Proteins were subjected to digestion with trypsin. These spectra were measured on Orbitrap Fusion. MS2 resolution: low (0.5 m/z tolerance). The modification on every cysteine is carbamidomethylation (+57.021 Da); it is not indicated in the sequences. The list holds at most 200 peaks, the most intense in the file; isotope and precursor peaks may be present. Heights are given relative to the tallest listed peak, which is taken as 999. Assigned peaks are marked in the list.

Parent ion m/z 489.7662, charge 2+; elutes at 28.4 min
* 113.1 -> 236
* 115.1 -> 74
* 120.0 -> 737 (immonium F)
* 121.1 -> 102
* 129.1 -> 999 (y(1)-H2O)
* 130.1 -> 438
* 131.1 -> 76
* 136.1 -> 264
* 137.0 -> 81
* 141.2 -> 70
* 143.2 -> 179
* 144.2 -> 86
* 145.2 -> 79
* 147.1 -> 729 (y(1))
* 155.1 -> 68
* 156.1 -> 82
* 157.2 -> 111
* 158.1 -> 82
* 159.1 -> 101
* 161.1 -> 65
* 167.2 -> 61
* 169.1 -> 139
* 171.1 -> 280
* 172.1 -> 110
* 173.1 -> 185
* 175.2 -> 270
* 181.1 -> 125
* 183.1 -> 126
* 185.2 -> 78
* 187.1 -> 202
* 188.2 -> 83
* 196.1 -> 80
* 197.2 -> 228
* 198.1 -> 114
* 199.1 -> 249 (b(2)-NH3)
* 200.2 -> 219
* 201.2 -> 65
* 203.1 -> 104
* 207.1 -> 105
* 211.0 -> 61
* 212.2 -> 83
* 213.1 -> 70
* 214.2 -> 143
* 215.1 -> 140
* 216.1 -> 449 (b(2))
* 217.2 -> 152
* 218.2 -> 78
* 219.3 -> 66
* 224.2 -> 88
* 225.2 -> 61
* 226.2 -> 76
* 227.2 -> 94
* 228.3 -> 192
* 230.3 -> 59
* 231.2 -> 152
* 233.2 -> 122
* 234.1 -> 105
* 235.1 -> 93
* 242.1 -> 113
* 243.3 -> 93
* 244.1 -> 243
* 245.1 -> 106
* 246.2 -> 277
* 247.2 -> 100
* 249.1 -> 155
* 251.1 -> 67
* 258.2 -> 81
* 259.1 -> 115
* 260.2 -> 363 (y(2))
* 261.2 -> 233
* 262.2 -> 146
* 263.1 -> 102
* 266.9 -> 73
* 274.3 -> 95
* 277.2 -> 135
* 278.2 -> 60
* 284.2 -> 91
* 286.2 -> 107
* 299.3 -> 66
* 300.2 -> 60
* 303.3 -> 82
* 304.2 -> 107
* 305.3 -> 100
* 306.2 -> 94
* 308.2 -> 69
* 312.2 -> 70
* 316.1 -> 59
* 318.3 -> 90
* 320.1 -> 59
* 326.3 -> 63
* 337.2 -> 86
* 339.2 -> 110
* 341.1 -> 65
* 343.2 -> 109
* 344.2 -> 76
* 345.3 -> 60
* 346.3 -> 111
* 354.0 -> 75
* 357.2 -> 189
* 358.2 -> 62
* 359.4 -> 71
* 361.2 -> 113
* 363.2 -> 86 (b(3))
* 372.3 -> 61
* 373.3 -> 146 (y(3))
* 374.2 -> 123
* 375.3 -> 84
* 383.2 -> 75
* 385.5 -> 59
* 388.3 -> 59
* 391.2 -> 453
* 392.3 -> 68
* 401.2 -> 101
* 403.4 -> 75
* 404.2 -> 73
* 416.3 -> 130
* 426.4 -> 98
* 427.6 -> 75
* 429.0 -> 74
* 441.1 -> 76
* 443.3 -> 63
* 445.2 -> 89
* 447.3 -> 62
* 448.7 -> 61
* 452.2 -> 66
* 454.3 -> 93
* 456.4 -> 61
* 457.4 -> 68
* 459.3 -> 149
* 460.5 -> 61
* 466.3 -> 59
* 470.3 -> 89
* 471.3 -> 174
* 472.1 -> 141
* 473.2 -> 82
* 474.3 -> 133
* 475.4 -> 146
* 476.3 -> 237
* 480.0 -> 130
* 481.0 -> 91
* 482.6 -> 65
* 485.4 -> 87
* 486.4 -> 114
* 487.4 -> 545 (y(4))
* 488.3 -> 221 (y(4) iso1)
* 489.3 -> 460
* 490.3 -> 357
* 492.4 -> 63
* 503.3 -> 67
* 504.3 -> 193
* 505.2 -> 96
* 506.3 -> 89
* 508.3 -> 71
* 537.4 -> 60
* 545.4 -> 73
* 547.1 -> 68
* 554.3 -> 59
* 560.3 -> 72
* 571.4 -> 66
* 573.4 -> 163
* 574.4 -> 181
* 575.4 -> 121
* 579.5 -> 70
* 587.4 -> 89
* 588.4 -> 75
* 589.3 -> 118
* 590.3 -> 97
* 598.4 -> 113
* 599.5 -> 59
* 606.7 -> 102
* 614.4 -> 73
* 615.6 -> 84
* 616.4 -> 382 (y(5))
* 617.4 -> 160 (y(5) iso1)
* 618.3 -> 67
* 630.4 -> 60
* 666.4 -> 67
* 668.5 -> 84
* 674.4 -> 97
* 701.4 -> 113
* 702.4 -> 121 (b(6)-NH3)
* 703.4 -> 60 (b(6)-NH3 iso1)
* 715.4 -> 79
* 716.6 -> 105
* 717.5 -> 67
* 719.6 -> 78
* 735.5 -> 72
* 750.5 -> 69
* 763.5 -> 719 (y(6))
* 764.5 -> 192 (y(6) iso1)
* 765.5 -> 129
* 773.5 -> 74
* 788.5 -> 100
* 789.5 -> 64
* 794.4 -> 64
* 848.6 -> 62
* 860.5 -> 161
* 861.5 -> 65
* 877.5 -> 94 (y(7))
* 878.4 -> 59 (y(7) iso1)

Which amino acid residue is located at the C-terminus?
Residue: lysine (K).

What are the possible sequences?
TNFENIIK (secure, 99%)

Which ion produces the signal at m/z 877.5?
m/z 877.5 is labelled y(7), which refers to the last 7 residues (NFENIIK), charge 1+.

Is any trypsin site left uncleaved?
Zero missed sites.

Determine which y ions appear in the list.
y1, y2, y3, y4, y5, y6 and y7.

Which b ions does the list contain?
b2 and b3.